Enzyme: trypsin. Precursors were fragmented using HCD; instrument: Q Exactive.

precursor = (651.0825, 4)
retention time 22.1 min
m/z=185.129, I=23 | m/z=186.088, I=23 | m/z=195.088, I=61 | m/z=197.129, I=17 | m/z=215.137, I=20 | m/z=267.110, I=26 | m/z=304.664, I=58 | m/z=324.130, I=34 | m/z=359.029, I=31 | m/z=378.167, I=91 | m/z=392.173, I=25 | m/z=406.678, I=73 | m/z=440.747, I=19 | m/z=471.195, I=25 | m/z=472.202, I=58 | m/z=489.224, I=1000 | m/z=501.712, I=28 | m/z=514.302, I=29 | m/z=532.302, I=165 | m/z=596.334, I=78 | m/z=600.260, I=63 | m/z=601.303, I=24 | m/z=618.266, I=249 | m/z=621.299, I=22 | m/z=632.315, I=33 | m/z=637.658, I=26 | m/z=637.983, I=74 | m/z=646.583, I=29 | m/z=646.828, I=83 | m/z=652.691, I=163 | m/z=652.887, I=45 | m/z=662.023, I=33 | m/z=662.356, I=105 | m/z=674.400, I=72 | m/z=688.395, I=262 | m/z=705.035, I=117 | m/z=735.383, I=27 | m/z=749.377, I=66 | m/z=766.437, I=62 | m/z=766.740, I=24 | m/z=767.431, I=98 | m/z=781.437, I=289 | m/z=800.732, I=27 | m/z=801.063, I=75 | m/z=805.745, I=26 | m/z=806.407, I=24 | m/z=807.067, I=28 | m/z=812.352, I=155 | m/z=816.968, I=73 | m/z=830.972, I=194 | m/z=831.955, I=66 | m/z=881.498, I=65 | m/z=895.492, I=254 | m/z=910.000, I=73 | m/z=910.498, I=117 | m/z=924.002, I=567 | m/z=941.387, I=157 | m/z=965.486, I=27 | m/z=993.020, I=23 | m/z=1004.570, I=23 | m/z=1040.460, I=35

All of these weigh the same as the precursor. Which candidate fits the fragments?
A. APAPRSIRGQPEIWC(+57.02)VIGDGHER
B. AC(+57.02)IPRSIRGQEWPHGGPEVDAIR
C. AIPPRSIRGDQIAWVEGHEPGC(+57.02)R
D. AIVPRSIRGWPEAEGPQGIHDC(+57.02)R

Answer: C, AIPPRSIRGDQIAWVEGHEPGC(+57.02)R. Compare the matched b and y ions: 0 for A, 0 for B, 20 for C and 3 for D.

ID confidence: almost certain
Fragment assignments: {"185.129": "b2+", "195.088": "internal GH", "267.110": "internal HE", "324.130": "internal EGH", "378.167": "y6++", "392.173": "y3+", "406.678": "y7++", "471.195": "y8++", "472.202": "y4-NH3+", "489.224": "y4+", "532.302": "b10++", "596.334": "b11++", "600.260": "y5-H2O+", "618.266": "y5+", "646.583": "parent-H2O++++", "646.828": "parent-NH3++++", "662.023": "b18+++", "688.395": "b13++", "705.035": "b19+++", "781.437": "b14++", "806.407": "y21+++", "812.352": "y7+", "830.972": "b15++", "895.492": "b16++", "924.002": "b17++", "941.387": "y8+", "1040.460": "y9+"}